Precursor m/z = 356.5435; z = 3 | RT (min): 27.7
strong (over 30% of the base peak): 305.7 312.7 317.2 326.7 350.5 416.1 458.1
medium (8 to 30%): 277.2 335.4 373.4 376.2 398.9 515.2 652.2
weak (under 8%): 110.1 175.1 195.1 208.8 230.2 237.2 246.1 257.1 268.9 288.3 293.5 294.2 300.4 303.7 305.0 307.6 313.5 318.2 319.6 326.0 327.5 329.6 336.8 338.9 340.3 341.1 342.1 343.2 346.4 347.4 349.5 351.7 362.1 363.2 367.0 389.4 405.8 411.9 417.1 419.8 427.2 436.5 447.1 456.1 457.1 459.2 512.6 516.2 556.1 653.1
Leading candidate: (tmt)-NNPPQIR [medium]
Observed mass: 1066.609 Da
Fragment matches:
175.1 y(1)
305.7 y(5)(2+)
326.7 b(4)(2+)
350.5 precursor-H2O(3+)
416.1 y(3)
417.1 y(3) M+1
458.1 b(2)
459.2 b(2) M+1
652.2 b(4)
653.1 b(4) M+1

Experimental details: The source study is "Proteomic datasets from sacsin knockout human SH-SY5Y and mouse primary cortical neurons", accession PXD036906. This sample is of Mus musculus origin. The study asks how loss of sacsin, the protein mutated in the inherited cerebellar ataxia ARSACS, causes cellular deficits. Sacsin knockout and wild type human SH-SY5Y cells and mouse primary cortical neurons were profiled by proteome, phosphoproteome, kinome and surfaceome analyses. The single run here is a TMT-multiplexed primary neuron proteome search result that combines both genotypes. Proteins were proteolysed with trypsin. The fragments were produced by CID. Fragment masses are of low resolution, good to about 0.5 m/z.